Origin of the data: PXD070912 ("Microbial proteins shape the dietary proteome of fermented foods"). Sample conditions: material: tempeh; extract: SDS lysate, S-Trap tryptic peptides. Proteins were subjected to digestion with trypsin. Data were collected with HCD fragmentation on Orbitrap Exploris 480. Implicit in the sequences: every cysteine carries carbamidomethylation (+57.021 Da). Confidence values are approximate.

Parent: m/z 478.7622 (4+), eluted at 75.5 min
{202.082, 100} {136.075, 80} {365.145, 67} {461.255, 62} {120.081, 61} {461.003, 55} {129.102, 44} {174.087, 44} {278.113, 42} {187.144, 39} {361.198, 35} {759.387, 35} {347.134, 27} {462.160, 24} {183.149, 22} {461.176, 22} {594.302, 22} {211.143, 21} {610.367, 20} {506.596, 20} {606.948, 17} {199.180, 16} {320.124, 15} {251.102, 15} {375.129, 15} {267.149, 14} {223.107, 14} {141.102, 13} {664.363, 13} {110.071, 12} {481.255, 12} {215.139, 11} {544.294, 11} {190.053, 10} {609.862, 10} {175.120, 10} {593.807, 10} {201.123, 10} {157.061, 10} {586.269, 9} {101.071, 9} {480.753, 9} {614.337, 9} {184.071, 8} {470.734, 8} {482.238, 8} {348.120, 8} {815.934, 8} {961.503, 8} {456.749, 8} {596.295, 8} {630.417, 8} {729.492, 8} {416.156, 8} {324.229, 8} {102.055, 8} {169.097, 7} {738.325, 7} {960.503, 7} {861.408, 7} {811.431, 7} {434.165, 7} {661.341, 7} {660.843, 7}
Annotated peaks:
m/z 175.120: y1
m/z 361.198: y2
m/z 738.325: y5
m/z 482.238: y7 2+
m/z 596.295: y9 2+
m/z 759.387: y12 2+
m/z 506.596: y12 3+
m/z 815.934: y13 2+
m/z 544.294: y13 3+
m/z 614.337: y15 3+
m/z 461.003: y15 4+
m/z 169.097: b2
m/z 141.102: a2
m/z 120.081: Imm-F
m/z 461.255: y15 4+ 13C
Sequences that fit:
1) APILPTKDLPKDFDWR 99%
Modifications: none; Formula: C90H138N22O24; Monoisotopic mass: 1911.0254 Da; Precursor mass error: -3.0 ppm; Intensity explained: 27%; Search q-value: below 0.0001; Neutral mass: 1911.020 Da; Order taken from the database: P5-K7, D8-L9, P10-K11, D12-D14